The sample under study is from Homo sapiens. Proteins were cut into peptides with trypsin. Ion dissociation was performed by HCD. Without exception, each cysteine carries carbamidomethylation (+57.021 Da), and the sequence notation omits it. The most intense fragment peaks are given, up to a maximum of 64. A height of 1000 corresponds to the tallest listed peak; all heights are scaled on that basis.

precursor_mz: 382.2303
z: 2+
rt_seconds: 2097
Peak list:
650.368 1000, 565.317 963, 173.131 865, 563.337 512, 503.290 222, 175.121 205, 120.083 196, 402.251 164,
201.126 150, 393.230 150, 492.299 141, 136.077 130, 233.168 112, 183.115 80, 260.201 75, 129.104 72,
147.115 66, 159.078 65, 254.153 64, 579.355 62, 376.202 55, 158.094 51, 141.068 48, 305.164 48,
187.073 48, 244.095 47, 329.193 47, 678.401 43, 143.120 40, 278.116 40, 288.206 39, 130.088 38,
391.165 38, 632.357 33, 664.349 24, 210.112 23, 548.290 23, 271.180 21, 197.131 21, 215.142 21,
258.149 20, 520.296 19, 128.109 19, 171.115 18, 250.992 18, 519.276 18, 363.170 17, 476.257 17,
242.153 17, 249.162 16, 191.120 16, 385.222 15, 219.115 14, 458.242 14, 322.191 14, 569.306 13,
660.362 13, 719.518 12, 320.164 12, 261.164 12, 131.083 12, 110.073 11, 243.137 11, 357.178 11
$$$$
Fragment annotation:
175.121 → y1
322.191 → y2
393.230 → y3
492.299 → y4
563.337 → y5
650.368 → y6
201.126 → b2
158.094 → y1-NH3
305.164 → y2-NH3
376.202 → y3-NH3
632.357 → y6-H2O
183.115 → b2-H2O
254.153 → b3-H2O
173.131 → a2
131.083 → int(SA-CO)
141.068 → int(SA-H2O)
143.120 → int(AV-CO)
159.078 → int(SA)
171.115 → int(AV)
191.120 → int(AF-CO)
219.115 → int(AF)
242.153 → int(AVA)
258.149 → int(SAV)
120.083 → immonium F
Ranked matches:
1. ISAVAFR, 0.99
Modifications: none
Molecular formula: C35H58N10O9
Error: +9.4 ppm
Protein: Protein zyg-11 homolog B (ZYG11B, Q9C0D3)
Protein positions: 93-99
Observed mass: 762.446 Da
Order not shown by the fragments: none